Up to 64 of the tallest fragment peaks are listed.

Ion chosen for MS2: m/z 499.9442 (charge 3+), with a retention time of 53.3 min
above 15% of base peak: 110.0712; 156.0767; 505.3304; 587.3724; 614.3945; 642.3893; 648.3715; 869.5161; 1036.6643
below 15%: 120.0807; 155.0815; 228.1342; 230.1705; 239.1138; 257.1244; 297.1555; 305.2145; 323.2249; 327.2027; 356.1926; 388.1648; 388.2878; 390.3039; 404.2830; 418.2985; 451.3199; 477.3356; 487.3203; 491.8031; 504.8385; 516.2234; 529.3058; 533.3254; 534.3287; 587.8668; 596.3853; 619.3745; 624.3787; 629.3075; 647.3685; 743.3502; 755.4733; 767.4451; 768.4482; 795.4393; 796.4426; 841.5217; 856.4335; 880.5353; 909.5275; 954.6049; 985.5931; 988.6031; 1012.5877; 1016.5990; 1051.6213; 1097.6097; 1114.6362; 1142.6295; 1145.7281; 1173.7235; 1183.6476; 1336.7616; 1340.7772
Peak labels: 110.0712: immonium H; 156.0767: y1; 228.1342: int(LN); 239.1138: y2-H2O; 257.1244: y2; 305.2145: intact tag; 356.1926: y3; 388.1648: int(NLC(cam)); 390.3039: a1; 418.2985: b1; 477.3356: a2; 487.3203: b2-H2O; 491.8031: b6(2+); 505.3304: b2; 516.2234: y4; 614.3945: a3; 624.3787: b3-H2O; 629.3075: y5; 642.3893: b3; 743.3502: y6; 755.4733: b4; 841.5217: a5; 856.4335: y7; 869.5161: b5; 1114.6362: a7; 1142.6295: b7
Putative peptide: (tmtpro)-LSHLNLC(cam)VTH (confidence 99%)
Calculated monoisotopic mass: 1496.8094 Da
Explained intensity: 62%
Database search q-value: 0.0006
Source protein: Chitobiosyldiphosphodolichol beta-mannosyltransferase (Alg1, D4A5S6)
Species: Rattus norvegicus
Observed mass: 1496.811 Da
Peptide ends: one end was not made by the enzyme

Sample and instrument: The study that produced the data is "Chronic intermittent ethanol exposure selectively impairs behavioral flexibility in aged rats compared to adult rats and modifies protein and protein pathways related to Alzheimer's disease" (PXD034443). Sample from Rattus norvegicus. Recorded for this sample: material: hippocampus; time: aged (70 weeks old at start); tmt mix: ethanol gavage and water gavage rats; fraction: 11. Peptides were produced with trypsin as the protease. Spectrometer: Q Exactive HF.